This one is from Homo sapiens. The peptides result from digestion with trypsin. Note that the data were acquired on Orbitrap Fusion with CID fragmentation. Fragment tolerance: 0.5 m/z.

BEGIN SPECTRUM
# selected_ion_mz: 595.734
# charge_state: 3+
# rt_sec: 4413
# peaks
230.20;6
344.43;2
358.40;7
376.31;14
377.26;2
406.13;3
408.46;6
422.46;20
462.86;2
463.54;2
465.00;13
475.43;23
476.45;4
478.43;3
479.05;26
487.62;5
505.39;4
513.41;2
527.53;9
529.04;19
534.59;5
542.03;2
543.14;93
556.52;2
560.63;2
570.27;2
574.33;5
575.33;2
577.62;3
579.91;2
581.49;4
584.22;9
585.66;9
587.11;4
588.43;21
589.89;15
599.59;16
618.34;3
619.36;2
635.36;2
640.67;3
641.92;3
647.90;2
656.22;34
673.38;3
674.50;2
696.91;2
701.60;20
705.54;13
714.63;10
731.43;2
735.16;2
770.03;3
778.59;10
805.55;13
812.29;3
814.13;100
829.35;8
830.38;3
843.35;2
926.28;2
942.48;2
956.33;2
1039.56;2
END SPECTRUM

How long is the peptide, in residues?
The peptide has 9 residues.

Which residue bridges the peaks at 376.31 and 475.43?
With a residue mass of 99.07, valine (V) matches the gap of 99.12.

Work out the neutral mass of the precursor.
Multiplying (m/z − 1.00728) by 3 gives a neutral mass of 1784.180 Da.

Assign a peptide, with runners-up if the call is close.
1) [+229.1629]-QK[+229.1629]QLQIIVK[+229.1629]: firm

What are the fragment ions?
376.31 = y1, 377.26 = y1 isotope, 422.46 = b3^2, 475.43 = y2, 476.45 = y2 isotope, 479.05 = b4^2, 543.14 = b5^2, 588.43 = y3, 589.89 = prec-18^3, 599.59 = b6^2, 656.22 = b7^2, 701.60 = y4, 705.54 = b8^2, 714.63 = y8^2